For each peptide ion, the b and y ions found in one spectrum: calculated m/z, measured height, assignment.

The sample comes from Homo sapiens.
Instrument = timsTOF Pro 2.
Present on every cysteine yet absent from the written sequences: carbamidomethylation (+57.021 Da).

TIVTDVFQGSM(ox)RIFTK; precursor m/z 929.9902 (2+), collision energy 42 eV
314.2074 / 70.9 <b3>
395.2289 / 76.4 <y3>
530.2820 / 60.9 <b5>
629.3505 / 61.8 <b6>
898.4815 / 100.0 <y7>
955.5030 / 75.4 <y8>
1083.5615 / 64.6 <y9>
1230.6300 / 67.3 <y10>
1444.7253 / 40.9 <y12>
1545.7729 / 35.4 <y13>

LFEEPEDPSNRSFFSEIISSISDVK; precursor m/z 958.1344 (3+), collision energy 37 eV
246.1812 / 54.6 <y2>
261.1598 / 25.6 <b2>
361.2082 / 45.4 <y3>
390.2024 / 52.7 <b3>
448.2402 / 19.5 <y4>
519.2449 / 87.2 <b4>
561.3243 / 18.0 <y5>
589.3192 / 32.9 <y11++>
616.2977 / 22.3 <b5>
648.3563 / 21.3 <y6>
657.8017 / 25.9 <b11++>
701.3177 / 31.1 <b12++>
735.3883 / 52.1 <y7>
736.3876 / 29.9 <y13++>
745.3403 / 26.2 <b6>
774.8519 / 25.6 <b13++>
848.3861 / 52.1 <b14++>
848.4724 / 73.8 <y8>
857.9542 / 26.2 <y15++>
860.3672 / 47.9 <b7>
891.9021 / 28.1 <b15++>
956.4234 / 67.4 <b16++>
957.4200 / 38.4 <b8>
958.4916 / 16.5 <y17++>
961.5565 / 22.3 <y9>
1007.0180 / 28.3 <y18++>
1012.9655 / 40.2 <b17++>
1044.4520 / 37.5 <b9>
1064.5315 / 31.7 <y19++>
1069.5074 / 34.2 <b18++>
1090.5990 / 14.0 <y10>
1113.0234 / 25.9 <b19++>
1129.0527 / 21.3 <y20++>
1177.5791 / 100.0 <y21++>
1177.6311 / 25.3 <y11>
1242.1005 / 18.0 <y22++>
1256.5975 / 26.2 <b22++>
1306.6217 / 54.6 <y23++>
1314.1110 / 25.0 <b23++>
1314.5961 / 29.6 <b11>
1324.6995 / 25.0 <y12>
1363.6453 / 25.0 <b24++>
1380.1560 / 36.6 <y24++>

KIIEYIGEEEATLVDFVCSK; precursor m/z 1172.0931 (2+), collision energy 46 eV
640.3123 / 61.6 <y5>
647.3763 / 100.0 <b5>
755.3392 / 55.8 <y6>
760.4603 / 84.9 <b6>
854.4077 / 51.2 <y7>
946.5244 / 79.1 <b8>
967.4918 / 97.7 <y8>
1268.6191 / 90.7 <y11>
1696.8098 / 52.3 <y15>

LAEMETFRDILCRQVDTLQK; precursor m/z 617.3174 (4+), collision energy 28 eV
489.3031 / 79.6 <y4>
489.7393 / 88.4 <b8++>
574.2980 / 100.0 <y9++>
603.7948 / 95.9 <b10++>
740.3522 / 75.6 <b12++>
1040.0035 / 44.2 <b17++>

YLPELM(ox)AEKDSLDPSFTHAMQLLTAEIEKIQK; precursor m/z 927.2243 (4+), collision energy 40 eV
277.1547 / 33.1 <b2>
388.2554 / 19.0 <y3>
479.7820 / 49.2 <y8++>
516.3504 / 27.8 <y4>
616.3341 / 4.4 <b5>
643.3900 / 28.6 <y11++>
645.3930 / 23.0 <y5>
647.3052 / 34.3 <b11++>
703.8472 / 48.8 <b12++>
758.4771 / 55.2 <y6>
761.3607 / 46.8 <b13++>
763.3695 / 100.0 <b6>
876.9875 / 43.9 <y15++>
887.5197 / 29.0 <y7>
926.9373 / 62.5 <b16++>
927.5113 / 23.0 <y16++>
958.5568 / 22.6 <y8>
977.4611 / 25.4 <b17++>
1044.5615 / 8.9 <y18++>
1059.6045 / 27.0 <y9>
1091.5442 / 42.3 <b9>
1093.0879 / 68.9 <y19++>
1147.0294 / 32.3 <b20++>
1150.6014 / 48.8 <y20++>
1172.6885 / 39.1 <y10>
1324.1427 / 19.8 <b23++>

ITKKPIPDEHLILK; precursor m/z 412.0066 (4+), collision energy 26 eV
260.1969 / 76.6 <y2>
343.2340 / 83.6 <b3>
434.2504 / 36.7 <y7++>
482.7767 / 64.1 <y8++>
486.3650 / 100.0 <y4>
568.3817 / 43.8 <b5>
693.4112 / 78.1 <b12++>
752.4665 / 47.7 <y6>
867.4935 / 15.6 <y7>
964.5462 / 18.8 <y8>
1022.5881 / 64.8 <b9>